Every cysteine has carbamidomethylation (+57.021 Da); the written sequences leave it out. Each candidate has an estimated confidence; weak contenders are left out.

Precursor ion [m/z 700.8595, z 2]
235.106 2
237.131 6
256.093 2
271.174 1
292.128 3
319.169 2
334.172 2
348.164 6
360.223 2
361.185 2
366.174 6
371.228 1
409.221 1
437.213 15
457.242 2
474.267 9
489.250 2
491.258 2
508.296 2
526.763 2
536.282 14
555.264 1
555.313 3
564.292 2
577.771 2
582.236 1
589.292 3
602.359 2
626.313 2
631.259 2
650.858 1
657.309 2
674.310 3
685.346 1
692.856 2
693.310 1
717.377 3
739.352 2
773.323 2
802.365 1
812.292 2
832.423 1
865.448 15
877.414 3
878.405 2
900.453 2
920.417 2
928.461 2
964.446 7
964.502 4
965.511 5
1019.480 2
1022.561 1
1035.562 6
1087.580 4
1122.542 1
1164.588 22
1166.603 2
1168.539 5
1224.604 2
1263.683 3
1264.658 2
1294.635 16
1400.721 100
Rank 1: HVEAVYIDIADR [0.99]
Molecular formula: C62H97N17O20 | Precursor error: -3.7 ppm | Share of listed intensity explained: 65% | Cleavages seen: 8 of 11 | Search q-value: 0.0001 | Protein match: Phosphatidylinositol transfer protein alpha isoform (PITPNA, Q00169) | Protein positions: 135-146 | Protein's organism: Homo sapiens | Precursor neutral mass: 1399.704 Da | Stretches of unproven order: Y6-I7, A10-R12
Peak annotations:
237.131	b2
348.164	b3-H2O
361.185	y3
366.174	b3
409.221	a4
437.213	b4
457.242	y4-NH3
474.267	y4
536.282	b5
589.292	y5
685.346	y6-NH3
865.448	y7
964.502	y8
1035.562	y9
1164.588	y10
1263.683	y11
1400.721	p

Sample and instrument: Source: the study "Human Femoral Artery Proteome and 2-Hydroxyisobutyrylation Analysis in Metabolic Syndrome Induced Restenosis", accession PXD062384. organism=Homo sapiens. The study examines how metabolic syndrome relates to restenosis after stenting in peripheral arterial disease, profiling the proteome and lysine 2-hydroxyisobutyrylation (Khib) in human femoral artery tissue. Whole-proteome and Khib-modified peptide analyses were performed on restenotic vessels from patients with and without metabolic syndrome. Protease: trypsin. Recorded on timsTOF Pro. The peak lists were processed by MaxQuant, which moves fragments of known charge to their 1+ m/z.